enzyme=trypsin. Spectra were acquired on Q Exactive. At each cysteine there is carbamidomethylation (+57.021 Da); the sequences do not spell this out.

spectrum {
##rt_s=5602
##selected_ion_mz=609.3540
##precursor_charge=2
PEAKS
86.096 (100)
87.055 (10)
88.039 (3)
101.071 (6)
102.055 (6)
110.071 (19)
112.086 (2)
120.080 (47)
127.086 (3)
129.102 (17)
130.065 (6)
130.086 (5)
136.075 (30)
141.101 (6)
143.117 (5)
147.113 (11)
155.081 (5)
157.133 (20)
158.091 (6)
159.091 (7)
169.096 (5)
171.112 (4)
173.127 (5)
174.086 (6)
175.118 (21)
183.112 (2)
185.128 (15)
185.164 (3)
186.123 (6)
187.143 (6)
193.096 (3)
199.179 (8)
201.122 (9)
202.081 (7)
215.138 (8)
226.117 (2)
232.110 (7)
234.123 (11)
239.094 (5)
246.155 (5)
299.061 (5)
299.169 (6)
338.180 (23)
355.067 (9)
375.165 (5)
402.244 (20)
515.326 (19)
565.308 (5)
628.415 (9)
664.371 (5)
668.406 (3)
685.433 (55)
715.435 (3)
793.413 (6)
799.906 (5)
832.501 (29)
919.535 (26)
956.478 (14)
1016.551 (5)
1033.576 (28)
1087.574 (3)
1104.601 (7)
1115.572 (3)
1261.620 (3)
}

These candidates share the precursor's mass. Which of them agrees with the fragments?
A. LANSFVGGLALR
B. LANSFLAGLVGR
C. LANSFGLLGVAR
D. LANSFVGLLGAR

Candidate C.

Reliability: secure
Labelled peaks:
86.10 → L/I immonium
87.06 → N immonium
112.09 → R-17 immonium
120.08 → F immonium
143.12 → int(GL-28)
157.13 → a2
158.09 → y1-17
171.11 → int(GL)
174.09 → int(NS-28)
175.12 → y1
185.13 → b2
202.08 → int(NS)
246.16 → y2
299.17 → b3
402.24 → y4
515.33 → y5
628.42 → y6
668.41 → y7-17
685.43 → y7
832.50 → y8
919.54 → y9
1016.55 → y10-17
1033.58 → y10
1104.60 → y11